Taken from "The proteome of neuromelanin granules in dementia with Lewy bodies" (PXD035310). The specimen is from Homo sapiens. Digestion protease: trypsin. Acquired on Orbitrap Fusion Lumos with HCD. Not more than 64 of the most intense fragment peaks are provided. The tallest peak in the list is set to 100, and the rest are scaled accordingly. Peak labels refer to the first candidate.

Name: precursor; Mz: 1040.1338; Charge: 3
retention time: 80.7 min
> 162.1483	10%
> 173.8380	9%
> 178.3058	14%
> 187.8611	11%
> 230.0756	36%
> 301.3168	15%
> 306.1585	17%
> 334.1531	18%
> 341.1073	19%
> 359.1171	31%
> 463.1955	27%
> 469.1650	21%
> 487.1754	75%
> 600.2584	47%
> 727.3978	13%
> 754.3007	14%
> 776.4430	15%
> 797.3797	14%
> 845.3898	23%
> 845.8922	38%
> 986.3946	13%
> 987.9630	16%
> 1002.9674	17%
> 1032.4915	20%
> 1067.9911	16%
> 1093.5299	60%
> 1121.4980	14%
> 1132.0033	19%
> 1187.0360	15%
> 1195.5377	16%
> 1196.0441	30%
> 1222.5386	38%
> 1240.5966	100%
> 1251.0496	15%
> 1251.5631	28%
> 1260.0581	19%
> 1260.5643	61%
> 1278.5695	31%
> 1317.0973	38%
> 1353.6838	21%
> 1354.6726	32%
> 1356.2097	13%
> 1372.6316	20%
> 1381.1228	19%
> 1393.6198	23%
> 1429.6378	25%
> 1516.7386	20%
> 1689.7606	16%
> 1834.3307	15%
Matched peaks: 776.4430 y7 | 1093.5299 y10 +SDD | 1240.5966 y11 +F | 1353.6838 y12 +I | 1516.7386 y13 +Y | 1195.5377 y20^2+ | 1260.0581 y21^2+ +E | 230.0756 b2 +(cam)-DG | 359.1171 b3 +E | 487.1754 b4 +Q | 600.2584 b5 +I | 986.3946 b8 +EQE | 1187.0360 y20-NH3^2+ | 1251.0496 y21-H2O^2+ | 341.1073 b3-H2O | 469.1650 b4-H2O | 1196.0441 y20^2+ M+1
Candidate: (cam)-DGEQIEQEEDDEKYIFSDDSSQLTIK - very weak, 35%
Measured neutral mass: 3117.380 Da